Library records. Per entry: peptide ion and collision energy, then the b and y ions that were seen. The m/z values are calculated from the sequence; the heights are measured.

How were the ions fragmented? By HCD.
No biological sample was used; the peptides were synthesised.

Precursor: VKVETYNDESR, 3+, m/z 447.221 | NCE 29
BEGIN PEAKS
(175.119 13%) y1
(228.171 16%) b2
(253.614 2%) y4^2+
(262.151 66%) y2
(279.168 3%) b5^2+
(310.635 3%) y5^2+
(327.239 6%) b3
(391.194 53%) y3
(456.282 7%) b4
(506.221 83%) y4
(557.329 24%) b5
(620.263 100%) y5
(620.794 9%) y10^2+
(720.393 10%) b6
(783.327 8%) y6
(834.436 1%) b7
(884.374 9%) y7
(949.463 1%) b8
(1013.417 4%) y8
(1112.485 1%) y9
END PEAKS

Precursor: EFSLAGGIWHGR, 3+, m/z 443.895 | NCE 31
BEGIN PEAKS
(175.119 8%) y1
(185.103 2%) y3^2+
(232.140 26%) y2
(277.118 5%) b2
(278.143 22%) y4^2+
(334.685 9%) y5^2+
(363.196 18%) y6^2+
(364.150 1%) b3
(369.199 57%) y3
(391.706 59%) y7^2+
(427.225 78%) y8^2+
(483.767 8%) y9^2+
(527.283 7%) y10^2+
(555.279 100%) y4
(668.363 8%) y5
(725.384 14%) y6
(782.406 40%) y7
(853.443 45%) y8
(966.527 1%) y9
END PEAKS

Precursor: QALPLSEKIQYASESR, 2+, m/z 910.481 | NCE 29
BEGIN PEAKS
(175.119 6%) y1
(200.103 27%) b2
(262.151 9%) y2
(313.187 39%) b3
(410.240 5%) b4
(478.226 5%) y4
(541.285 5%) y9^2+
(549.263 10%) y5
(649.323 5%) y11^2+
(712.326 9%) y6
(739.398 7%) b7
(754.391 100%) y13^2+
(810.933 23%) y14^2+
(840.385 21%) y7
(846.452 11%) y15^2+
(953.469 18%) y8
(1081.564 15%) y9
(1297.638 26%) y11
(1410.722 8%) y12
(1507.775 71%) y13
END PEAKS

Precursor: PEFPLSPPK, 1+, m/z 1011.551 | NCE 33
BEGIN PEAKS
(147.113 3%) y1
(227.103 16%) b2
(244.166 17%) y2
(341.218 100%) y3
(374.171 27%) b3
(428.250 20%) y4
(471.224 7%) b4
(541.334 1%) y5
(584.308 5%) b5
(638.387 28%) y6
(671.340 20%) b6
(768.393 4%) b7
(785.456 11%) y7
(914.498 1%) y8
END PEAKS

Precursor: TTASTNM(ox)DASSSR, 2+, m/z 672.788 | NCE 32
BEGIN PEAKS
(203.103 80%) b2
(262.151 20%) y2
(349.183 30%) y3
(436.215 39%) y4
(492.706 30%) y9^2+
(507.252 64%) y5
(622.279 73%) y6
(769.315 48%) y7
(883.357 74%) y8
(984.405 64%) y9
(1071.437 100%) y10
(1142.474 71%) y11
END PEAKS

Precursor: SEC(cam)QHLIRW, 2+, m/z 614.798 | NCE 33
BEGIN PEAKS
(205.097 18%) y1
(217.082 56%) b2
(361.198 56%) y2
(362.716 12%) y5^2+
(377.113 18%) b3
(474.282 52%) y3
(505.171 5%) b4
(506.761 43%) y7^2+
(512.753 37%) b8^2+
(571.282 12%) y8^2+
(587.366 69%) y4
(642.230 25%) b5
(724.425 100%) y5
(755.314 25%) b6
(852.484 39%) y6
(868.398 13%) b7
(1012.515 60%) y7
(1024.499 4%) b8
END PEAKS